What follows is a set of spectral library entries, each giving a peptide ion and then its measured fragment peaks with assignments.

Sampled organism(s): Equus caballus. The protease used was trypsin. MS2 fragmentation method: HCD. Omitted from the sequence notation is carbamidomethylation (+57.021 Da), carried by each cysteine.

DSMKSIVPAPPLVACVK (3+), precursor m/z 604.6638
```text
159.092;92
169.098;293 (PA internal)
173.128;191 (SI-CO internal)
175.120;93
183.150;231 (PL-CO internal)
195.112;94 (PP internal)
201.123;102 (SI internal)
211.145;280 (PL internal)
218.149;105
225.098;219
226.842;503
226.873;105
240.134;119
246.181;120 (y2)
300.120;136
310.213;187 (IVP internal)
331.143;117 (VAC internal)
385.127;94
393.730;506 (y7++)
406.213;146 (y3)
407.267;106 (PPLV internal)
428.286;118 (KSIV internal)
442.257;999 (y8++)
477.249;277 (y4)
478.302;131 (PPLVA internal)
531.226;93 (b5-H2O)
541.282;122 (PLVAC internal)
549.233;116 (b5)
576.317;320 (y5)
630.294;122
638.332;98 (PPLVAC internal)
644.309;174 (b6-H2O)
662.309;229
689.401;206 (y6)
743.374;140 (b7-H2O)
761.391;463 (b7)
786.452;939 (y7)
797.357;103
883.506;435 (y8)
929.479;261 (b9)
```
Confidence: 99%

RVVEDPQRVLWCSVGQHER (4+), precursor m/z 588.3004
```text
173.129;124
175.119;238 (y1)
187.145;250
199.182;88
201.123;72
207.113;430
210.025;75
221.113;62 (y3++)
226.851;999
235.109;194
249.161;135
304.163;71 (y2)
333.192;143
441.219;155 (y3)
488.251;203
579.769;69 (y9++)
582.297;132 (b5-NH3)
596.844;235 (b10++)
599.316;504 (b5)
626.303;488 (y5)
689.889;109 (b11++)
690.384;112 (b11++ iso1)
705.357;63
724.397;63
725.380;161 (y6)
729.873;79
765.385;183
767.890;63
770.397;65
799.422;96
799.913;108
800.903;80
804.401;75 (b13-H2O++)
812.400;171 (y7)
813.422;70 (b13++)
813.910;74
814.392;87
878.447;135
1197.587;144
2246.980;76
```
Confidence: 99%

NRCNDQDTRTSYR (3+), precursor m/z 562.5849
```text
151.955;38
158.092;60 (y1-NH3)
175.119;161 (y1)
185.819;39
226.842;400
226.873;97
240.888;39
254.126;74 (b2-NH3)
370.199;51
392.209;999 (y6++)
392.275;49
425.217;62 (y3)
475.003;61
513.751;283 (y8++)
526.261;169 (y4)
548.238;42
556.914;59 (prec-NH3+++)
557.246;90 (prec-NH3+++ iso1)
588.267;55
660.257;329 (b5)
661.247;68
708.307;64 (y11++)
782.830;88
831.345;59
886.323;109 (b7-NH3)
903.338;359 (b7)
965.421;49
1502.516;56
1584.388;42
1700.508;44
```
Confidence: 99%

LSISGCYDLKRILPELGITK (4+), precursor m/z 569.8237
```text
159.092;50
173.129;999 (a2)
183.113;51 (b2-H2O)
201.123;317 (b2)
217.137;175
218.058;57 (GC internal)
226.844;347
226.875;40
227.103;88 (PE internal)
230.150;61 (y2-H2O)
244.214;83
245.132;111
248.161;261 (y2)
305.093;67 (SGC internal)
340.188;52 (LPE internal)
379.224;41 (y7++)
418.268;81 (y4)
482.296;39
531.351;80 (y5)
551.221;61
595.322;107
626.353;59
626.678;42
655.035;52 (y17+++)
655.366;89 (y17+++ iso1)
690.954;93 (y12++)
748.466;48 (y13++)
748.969;51 (y13++ iso1)
757.443;223 (y7)
781.389;143
801.926;52
830.001;107 (y14++)
858.966;55
894.481;71
895.493;72
910.011;60 (y15++)
938.524;145 (y16++)
982.039;371 (y17++)
1206.625;67
1602.846;53
```
Confidence: 99%